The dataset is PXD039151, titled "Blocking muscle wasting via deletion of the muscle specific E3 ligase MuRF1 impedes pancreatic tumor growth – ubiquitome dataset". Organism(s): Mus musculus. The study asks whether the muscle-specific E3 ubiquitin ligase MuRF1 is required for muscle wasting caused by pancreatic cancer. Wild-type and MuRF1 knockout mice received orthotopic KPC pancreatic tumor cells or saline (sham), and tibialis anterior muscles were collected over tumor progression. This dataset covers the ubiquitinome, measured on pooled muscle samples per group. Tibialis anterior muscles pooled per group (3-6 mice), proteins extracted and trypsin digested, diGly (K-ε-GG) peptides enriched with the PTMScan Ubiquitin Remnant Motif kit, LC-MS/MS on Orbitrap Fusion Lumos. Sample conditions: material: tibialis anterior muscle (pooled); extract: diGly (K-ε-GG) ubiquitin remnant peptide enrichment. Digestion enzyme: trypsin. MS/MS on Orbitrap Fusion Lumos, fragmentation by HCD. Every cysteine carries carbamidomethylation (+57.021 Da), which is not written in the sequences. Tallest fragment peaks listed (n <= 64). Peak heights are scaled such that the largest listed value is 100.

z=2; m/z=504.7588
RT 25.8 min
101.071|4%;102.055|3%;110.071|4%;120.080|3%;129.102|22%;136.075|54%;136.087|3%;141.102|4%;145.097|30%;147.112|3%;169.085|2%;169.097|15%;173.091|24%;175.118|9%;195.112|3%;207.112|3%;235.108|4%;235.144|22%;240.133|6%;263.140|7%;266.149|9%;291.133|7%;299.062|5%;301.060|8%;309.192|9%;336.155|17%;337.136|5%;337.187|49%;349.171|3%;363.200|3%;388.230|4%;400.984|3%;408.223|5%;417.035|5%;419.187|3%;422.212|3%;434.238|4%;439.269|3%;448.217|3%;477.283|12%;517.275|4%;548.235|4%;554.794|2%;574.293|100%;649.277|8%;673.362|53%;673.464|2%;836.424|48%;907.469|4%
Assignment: TAYVGENVR
Match probability: 0.99
Formula: C43H69N13O15; Monoisotopic mass: 1007.5036 Da; Error: -0.6 ppm; Bond coverage: 7 of 8; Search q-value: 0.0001; Protein: Titin (Ttn, A2ASS6); Position in protein: 33488-33496; Protein's organism: Mus musculus; Observed mass: 1007.503 Da; Order taken from the database: N7-V8
Peak labels:
* 175.118 = y1
* 388.230 = y3
* 517.275 = y4
* 574.293 = y5
* 673.362 = y6
* 337.187 = y6^2
* 836.424 = y7
* 907.469 = y8
* 173.091 = b2
* 336.155 = b3
* 145.097 = a2
* 207.112 = internal-AY-CO
* 235.108 = internal-AY
* 235.144 = internal-YV-CO
* 263.140 = internal-YV
* 102.055 = Imm-E
* 136.075 = Imm-Y